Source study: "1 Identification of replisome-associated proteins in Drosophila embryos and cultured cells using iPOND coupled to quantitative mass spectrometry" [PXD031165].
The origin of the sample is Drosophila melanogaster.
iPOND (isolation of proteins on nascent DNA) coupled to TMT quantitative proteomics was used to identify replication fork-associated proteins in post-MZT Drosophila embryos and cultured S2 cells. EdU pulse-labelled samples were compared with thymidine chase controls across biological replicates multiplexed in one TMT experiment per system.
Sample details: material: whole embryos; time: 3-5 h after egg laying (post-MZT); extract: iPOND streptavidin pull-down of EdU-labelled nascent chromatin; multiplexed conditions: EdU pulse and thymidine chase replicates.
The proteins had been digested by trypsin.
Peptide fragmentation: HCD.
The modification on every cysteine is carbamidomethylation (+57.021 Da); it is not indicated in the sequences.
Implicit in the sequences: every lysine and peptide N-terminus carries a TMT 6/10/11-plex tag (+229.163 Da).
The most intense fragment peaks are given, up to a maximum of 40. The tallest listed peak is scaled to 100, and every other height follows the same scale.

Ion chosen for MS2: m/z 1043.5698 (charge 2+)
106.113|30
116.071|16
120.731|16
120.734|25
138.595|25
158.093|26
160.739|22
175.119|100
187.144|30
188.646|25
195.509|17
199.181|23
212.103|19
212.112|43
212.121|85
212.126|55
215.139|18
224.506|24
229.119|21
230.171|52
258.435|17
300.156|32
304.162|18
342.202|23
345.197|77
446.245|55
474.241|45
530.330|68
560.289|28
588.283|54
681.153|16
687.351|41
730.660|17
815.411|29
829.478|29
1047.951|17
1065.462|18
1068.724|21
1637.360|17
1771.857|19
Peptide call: DENVQTIIDLADILER
Confidence: 0.99
Close rivals: none found
Molecular formula: C87[13C]4H153N22[15N]O32; Monoisotopic mass: 2085.1157 Da; Mass error: +4.5 ppm; From protein: Eukaryotic translation initiation factor 3 subunit K (eIF3k, Q9W2D9); Position in protein: 100-115; Taxon: Drosophila melanogaster; Measured neutral mass: 2085.125 Da
Identified fragments: 158.093 is y1-17, 175.119 is y1, 187.144 is internal-TI-28, 215.139 is internal-TI, 229.119 is internal-ID, 230.171 is whole tag, 300.156 is internal-DLA, 304.162 is y2, 342.202 is internal-IID, 345.197 is b1, 446.245 is a2, 474.241 is b2, 530.330 is y4, 560.289 is a3, 588.283 is b3, 687.351 is b4, 815.411 is b5, 829.478 is y7